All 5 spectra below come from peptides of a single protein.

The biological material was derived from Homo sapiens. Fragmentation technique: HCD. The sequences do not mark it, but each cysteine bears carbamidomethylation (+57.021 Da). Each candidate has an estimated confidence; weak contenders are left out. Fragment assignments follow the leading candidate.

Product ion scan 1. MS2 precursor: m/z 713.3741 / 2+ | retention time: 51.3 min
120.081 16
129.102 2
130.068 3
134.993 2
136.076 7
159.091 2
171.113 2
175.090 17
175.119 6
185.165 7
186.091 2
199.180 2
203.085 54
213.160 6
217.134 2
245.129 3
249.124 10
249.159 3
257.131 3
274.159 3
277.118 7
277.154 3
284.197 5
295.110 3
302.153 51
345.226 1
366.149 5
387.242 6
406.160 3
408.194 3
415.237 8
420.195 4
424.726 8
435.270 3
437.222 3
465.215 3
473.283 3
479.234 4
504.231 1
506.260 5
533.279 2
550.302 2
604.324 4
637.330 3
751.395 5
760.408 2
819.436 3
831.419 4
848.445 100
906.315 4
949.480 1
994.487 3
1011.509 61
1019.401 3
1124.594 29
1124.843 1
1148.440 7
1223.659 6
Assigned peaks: 175.119 y1 +R; 345.226 y3 +GL; 473.283 y4 +Q; 604.324 y5 +M; 751.395 y6 +F; 848.445 y7 +P; 424.726 y7²⁺; 1011.509 y8 +Y; 506.260 y8²⁺; 1124.594 y9 +I; 1223.659 y10 +V; 203.085 b2 +MA; 302.153 b3 +V; 415.237 b4 +I; 831.419 y7-NH3; 994.487 y8-NH3; 175.090 a2; 274.159 a3; 387.242 a4; 171.113 internal AV; 185.165 internal VI-CO; 213.160 internal VI; 217.134 internal PF-CO; 245.129 internal PF; 249.159 internal IY-CO; 277.154 internal IY; 284.197 internal AVI; 408.194 internal YPF; 504.231 internal PFMQ; 120.081 imm F; 136.076 imm Y
Possible identities:
* MAVIYPFMQGLR: 0.99

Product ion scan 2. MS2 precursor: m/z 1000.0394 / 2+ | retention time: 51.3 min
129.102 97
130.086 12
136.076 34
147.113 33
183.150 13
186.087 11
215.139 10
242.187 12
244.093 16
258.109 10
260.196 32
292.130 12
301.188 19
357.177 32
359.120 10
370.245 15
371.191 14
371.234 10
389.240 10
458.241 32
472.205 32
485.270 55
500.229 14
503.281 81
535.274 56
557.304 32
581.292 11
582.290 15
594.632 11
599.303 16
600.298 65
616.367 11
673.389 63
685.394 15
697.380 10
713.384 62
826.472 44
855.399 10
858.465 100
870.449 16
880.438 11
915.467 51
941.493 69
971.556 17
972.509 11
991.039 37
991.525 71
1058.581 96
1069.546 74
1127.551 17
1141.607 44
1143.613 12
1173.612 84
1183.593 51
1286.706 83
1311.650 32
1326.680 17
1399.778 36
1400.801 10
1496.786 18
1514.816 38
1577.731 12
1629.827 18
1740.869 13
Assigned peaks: 147.113 y1 +K; 260.196 y2 +L; 389.240 y3 +E; 503.281 y4 +N; 616.367 y5 +I; 673.389 y6 +G; 858.465 y8 +GQ; 971.556 y9 +L; 1058.581 y10 +S; 1173.612 y11 +D; 1286.706 y12 +L; 1399.778 y13 +I; 1514.816 y14 +D; 1629.827 y15 +D; 242.187 b2 +KL; 370.245 b3 +Q; 485.270 b4 +D; 600.298 b5 +D; 713.384 b6 +I; 826.472 b7 +L; 941.493 b8 +D; 1141.607 b10 +SL; 1326.680 b12 +GQ; 1496.786 b14 +GI; 870.449 b16²⁺ +NE; 129.102 y1-H2O; 130.086 y1-NH3; 371.234 y3-H2O; 1740.869 y16-NH3; 582.290 b5-H2O; 991.039 precursor-H2O²⁺; 991.525 precursor-NH3²⁺; 186.087 internal GQ; 244.093 internal QD; 357.177 internal LQD; 359.120 internal QDD; 472.205 internal LQDD
Possible identities:
* KLQDDILDSLGQGINELK: 0.99

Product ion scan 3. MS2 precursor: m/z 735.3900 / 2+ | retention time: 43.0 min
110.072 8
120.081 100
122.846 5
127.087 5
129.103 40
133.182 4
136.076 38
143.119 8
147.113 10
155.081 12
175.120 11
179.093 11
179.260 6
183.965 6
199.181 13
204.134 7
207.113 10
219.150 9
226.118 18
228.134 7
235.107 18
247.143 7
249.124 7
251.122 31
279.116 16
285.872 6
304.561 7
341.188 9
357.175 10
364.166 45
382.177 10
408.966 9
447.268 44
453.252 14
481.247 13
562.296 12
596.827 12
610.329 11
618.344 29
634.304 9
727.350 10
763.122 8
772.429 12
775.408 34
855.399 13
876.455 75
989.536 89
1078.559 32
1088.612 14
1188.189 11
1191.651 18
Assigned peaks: 147.113 y1 +K; 447.268 y4 +GSR; 562.296 y5 +D; 775.408 y7 +NV; 876.455 y8 +T; 989.536 y9 +L; 1088.612 y10 +V; 618.344 y11²⁺ +F; 235.107 b2 +FS; 382.177 b3 +F; 481.247 b4 +V; 129.103 y1-H2O; 364.166 b3-H2O; 207.113 a2; 453.252 a4; 219.150 internal FV-CO; 247.143 internal FV; 120.081 imm F
Possible identities:
* FSFVLTNVDGSRK: 0.99

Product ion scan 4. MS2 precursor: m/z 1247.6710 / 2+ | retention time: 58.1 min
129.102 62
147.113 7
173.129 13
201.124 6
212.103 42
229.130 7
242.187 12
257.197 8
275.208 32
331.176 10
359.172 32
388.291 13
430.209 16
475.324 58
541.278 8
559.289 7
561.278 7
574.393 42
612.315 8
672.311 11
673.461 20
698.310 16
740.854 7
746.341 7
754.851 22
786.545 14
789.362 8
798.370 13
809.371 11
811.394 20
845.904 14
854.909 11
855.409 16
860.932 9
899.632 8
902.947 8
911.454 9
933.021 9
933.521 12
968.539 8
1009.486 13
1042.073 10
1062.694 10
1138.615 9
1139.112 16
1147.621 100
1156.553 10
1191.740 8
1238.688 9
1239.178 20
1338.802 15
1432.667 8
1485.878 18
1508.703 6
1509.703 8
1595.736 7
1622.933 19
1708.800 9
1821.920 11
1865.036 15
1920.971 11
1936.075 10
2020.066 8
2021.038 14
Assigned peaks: 147.113 y1 +K; 275.208 y2 +K; 388.291 y3 +L; 475.324 y4 +S; 574.393 y5 +V; 673.461 y6 +V; 786.545 y7 +L; 899.632 y8 +L; 1062.694 y9 +Y; 1191.740 y10 +E; 1338.802 y11 +F; 1485.878 y12 +F; 1622.933 y13 +H; 1865.036 y16 +GGQ; 933.021 y16²⁺; 1936.075 y17 +A; 968.539 y17²⁺; 1042.073 y18²⁺ +F; 1147.621 y20²⁺ +PN; 201.124 b2 +SL; 559.289 b5 +PNF; 1009.486 b10; 1156.553 b11 +F; 1432.667 b13 +FE; 1595.736 b14 +Y; 798.370 b14²⁺; 1708.800 b15 +L; 854.909 b15²⁺; 911.454 b16²⁺ +L; 1920.971 b17 +V; 129.102 y1-H2O; 257.197 y2-H2O; 1138.615 y20-H2O²⁺; 1139.112 y20-NH3²⁺; 541.278 b5-H2O; 612.315 b6-H2O; 855.409 b9-NH3; 789.362 b14-H2O²⁺; 845.904 b15-H2O²⁺; 902.947 b16-NH3²⁺; 173.129 a2; 1239.178 precursor-NH3²⁺; 212.103 internal PN; 242.187 internal LK; 359.172 internal PNF; 430.209 internal PNFA; 933.521 y16²⁺ isotope
Possible identities:
* SLPNFAGGQHFFEYLLVVSLKK: 0.90

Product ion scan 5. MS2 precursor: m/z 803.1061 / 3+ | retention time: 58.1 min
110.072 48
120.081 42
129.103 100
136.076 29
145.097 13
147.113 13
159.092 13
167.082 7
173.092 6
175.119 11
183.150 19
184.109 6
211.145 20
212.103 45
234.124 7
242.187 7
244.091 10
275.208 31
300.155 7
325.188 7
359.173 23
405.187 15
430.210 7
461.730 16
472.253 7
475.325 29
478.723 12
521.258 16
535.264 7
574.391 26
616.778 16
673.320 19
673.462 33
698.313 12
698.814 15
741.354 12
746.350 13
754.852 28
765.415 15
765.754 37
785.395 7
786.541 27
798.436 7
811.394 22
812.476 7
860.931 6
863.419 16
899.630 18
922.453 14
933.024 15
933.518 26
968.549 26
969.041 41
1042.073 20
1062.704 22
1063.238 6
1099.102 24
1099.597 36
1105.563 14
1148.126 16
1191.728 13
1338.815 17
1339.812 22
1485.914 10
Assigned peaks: 147.113 y1 +K; 275.208 y2 +K; 475.325 y4 +SL; 574.391 y5 +V; 673.462 y6 +V; 786.541 y7 +L; 899.630 y8 +L; 1191.728 y10 +EY; 1338.815 y11 +F; 933.024 y16²⁺; 1042.073 y18²⁺ +FA; 1099.102 y19²⁺ +N; 765.415 y20³⁺ +P; 211.145 b2 +LP; 325.188 b3 +N; 472.253 b4 +F; 785.395 b8; 922.453 b9 +H; 461.730 b9²⁺; 535.264 b10²⁺ +F; 673.320 b12²⁺ +FE; 754.852 b13²⁺ +Y; 811.394 b14²⁺ +L; 129.103 y1-H2O; 183.150 a2; 184.109 internal PN-CO; 212.103 internal PN; 242.187 internal LK; 359.173 internal PNF; 430.210 internal PNFA; 110.072 imm H; 120.081 imm F; 136.076 imm Y; 765.754 y20³⁺ isotope; 933.518 y16²⁺ isotope; 1099.597 y19²⁺ isotope; 1339.812 y11 isotope
Possible identities:
* LPNFAGGQHFFEYLLVVSLKK: 0.99

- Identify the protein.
  DENN domain-containing protein 2D (DENND2D, Q9H6A0).

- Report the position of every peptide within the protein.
  SLPNFAGGQHFFEYLLVVSLKK (43-64), LPNFAGGQHFFEYLLVVSLKK (44-64), FSFVLTNVDGSRK (122-134), MAVIYPFMQGLR (181-192), KLQDDILDSLGQGINELK (349-366).

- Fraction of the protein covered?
  The peptides cover 65 of the 471 residues, i.e. 14%.